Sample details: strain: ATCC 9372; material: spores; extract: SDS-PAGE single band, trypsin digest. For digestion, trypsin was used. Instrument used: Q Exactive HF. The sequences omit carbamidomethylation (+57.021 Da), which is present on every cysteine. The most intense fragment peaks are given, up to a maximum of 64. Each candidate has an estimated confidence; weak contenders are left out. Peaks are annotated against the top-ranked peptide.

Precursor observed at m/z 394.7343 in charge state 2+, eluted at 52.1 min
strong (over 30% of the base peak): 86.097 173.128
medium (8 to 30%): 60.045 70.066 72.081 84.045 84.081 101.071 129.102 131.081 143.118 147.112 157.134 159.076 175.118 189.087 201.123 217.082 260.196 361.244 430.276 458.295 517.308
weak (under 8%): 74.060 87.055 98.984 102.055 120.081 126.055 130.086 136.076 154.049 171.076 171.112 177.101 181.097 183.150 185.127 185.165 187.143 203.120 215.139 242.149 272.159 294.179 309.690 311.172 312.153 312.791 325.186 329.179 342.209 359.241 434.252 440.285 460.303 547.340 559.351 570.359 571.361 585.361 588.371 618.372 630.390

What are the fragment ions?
{"y1": 175.118, "y3": 359.241, "y4": 430.276, "y5": 517.308, "y6": 630.390, "b2": 159.076, "b3": 272.159, "y3-NH3": 342.209, "a1": 60.045, "a2": 131.081, "imm L/I": 86.097}

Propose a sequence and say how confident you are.
SALSALAR [0.99]

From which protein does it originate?
Glycolate oxidase subunit (BATR1942_12100, A0ABM5LZQ0), residues 325 to 332.

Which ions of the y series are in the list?
y1, y3, y4, y5 and y6.